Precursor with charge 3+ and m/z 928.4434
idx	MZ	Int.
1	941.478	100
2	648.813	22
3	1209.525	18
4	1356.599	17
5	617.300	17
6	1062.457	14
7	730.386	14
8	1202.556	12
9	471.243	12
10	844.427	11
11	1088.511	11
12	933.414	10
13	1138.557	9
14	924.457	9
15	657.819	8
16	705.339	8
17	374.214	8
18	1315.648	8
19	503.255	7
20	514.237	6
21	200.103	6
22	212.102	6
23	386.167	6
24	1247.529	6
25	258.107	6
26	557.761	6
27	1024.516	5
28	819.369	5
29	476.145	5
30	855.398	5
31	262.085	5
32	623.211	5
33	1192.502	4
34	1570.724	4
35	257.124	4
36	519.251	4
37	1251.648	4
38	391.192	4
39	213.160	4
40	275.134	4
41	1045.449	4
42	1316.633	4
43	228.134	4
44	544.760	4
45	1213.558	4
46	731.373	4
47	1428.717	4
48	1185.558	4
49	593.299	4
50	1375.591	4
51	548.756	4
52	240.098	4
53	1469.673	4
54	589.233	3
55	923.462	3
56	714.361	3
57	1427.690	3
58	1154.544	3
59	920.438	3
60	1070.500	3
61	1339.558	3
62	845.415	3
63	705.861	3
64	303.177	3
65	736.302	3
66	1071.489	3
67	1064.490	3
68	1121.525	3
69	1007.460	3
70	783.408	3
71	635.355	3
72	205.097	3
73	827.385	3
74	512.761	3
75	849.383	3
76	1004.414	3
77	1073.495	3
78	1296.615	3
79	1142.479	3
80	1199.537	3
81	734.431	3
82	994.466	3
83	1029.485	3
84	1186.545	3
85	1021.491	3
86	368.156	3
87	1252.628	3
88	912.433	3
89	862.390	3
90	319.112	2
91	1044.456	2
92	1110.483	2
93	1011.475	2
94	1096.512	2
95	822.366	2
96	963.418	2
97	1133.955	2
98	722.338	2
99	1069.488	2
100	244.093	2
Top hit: GFVKDVHEDSVTIFFENNWQSER 0.99
Molecular formula: C125H179N33O40; Theoretical neutral mass: 2782.2987 Da; Precursor error: +3.5 ppm; Cleavages seen: 16 of 22; Source protein: RNA-binding protein FXR2 (Fxr2, Q9WVR4)
Annotation:
- b2, 205.097
- y3, 391.192
- b9^2, 514.237
- y4, 519.251
- b10-18^2, 548.756
- b10^2, 557.761
- b12-18^2, 648.813
- b12^2, 657.819
- y5, 705.339
- b13^2, 714.361
- b7, 783.408
- y6, 819.369
- y20^3, 827.385
- y7, 933.414
- y8-18, 1044.456
- y8, 1062.457
- y17^2, 1069.488
- b10-18, 1096.512
- y9-17, 1192.502
- y9, 1209.525
- b12-18, 1296.615
- y10-17, 1339.558
- y10, 1356.599
- y11, 1469.673
- y12, 1570.724

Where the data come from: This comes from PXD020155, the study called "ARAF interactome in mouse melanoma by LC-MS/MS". In terms of species, the sample is from Mus musculus. Sample conditions: strain: NRAS-mutated mouse melanoma cells; material: cultured melanoma cells; medium: HAM F-12 with 10% fetal bovine serum; extract: anti-ARAF immunoprecipitation, on-bead tryptic digest. Enzyme used for proteolysis: trypsin. The fragmentation method was HCD, and the measurements were made on Q Exactive HF-X.